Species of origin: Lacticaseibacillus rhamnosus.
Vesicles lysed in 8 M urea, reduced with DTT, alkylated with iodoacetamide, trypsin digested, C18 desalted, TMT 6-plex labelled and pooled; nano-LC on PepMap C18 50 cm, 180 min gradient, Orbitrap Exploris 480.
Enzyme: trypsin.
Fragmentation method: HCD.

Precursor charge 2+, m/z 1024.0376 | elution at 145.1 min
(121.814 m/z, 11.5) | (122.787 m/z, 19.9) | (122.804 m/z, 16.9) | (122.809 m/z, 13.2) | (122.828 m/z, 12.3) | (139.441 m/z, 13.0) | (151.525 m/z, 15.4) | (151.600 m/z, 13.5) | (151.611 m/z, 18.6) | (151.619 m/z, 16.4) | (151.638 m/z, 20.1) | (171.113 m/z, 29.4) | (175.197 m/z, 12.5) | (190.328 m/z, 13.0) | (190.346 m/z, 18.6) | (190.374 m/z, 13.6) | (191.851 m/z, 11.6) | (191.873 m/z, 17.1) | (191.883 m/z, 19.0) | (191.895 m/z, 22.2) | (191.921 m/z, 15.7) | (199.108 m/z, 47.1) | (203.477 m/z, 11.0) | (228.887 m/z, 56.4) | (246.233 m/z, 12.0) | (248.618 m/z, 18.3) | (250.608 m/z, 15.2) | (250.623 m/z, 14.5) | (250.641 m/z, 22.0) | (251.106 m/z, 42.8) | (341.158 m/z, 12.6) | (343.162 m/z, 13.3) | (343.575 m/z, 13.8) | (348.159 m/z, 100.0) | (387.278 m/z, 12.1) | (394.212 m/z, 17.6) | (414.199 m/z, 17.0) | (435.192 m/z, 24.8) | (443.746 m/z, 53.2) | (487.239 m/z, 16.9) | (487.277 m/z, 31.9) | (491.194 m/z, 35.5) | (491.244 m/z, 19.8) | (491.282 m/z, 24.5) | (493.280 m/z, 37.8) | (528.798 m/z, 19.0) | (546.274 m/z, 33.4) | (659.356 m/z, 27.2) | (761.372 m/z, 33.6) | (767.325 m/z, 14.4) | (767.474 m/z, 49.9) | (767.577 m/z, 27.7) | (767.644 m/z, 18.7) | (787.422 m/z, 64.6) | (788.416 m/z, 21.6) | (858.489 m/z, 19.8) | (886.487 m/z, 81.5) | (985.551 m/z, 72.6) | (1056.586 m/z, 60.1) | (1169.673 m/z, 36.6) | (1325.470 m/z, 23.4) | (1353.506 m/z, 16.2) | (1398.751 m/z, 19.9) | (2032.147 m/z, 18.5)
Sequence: (+229.16)-SNDIQVVAINDLTSPTM [99%]
Precursor mass error: +4.9 ppm
Bond coverage: 11 of 16
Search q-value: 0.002
From protein: Glyceraldehyde-3-phosphate dehydrogenase (gap, A0A0E3CRJ7)
Location: 28-44
Taxon: Lacticaseibacillus rhamnosus
Order not shown by the fragments: S1-D3, N10-D11, L12-T13, T16-M17
What each peak is:
ion	m/z
y2	251.106
y3	348.159
y4	435.192
b3	546.274
b4	659.356
b5	787.422
b6	886.487
b7	985.551
b8	1056.586
b9	1169.673
b11	1398.751
a6	858.489
internal NDI	343.162
internal AIND	414.199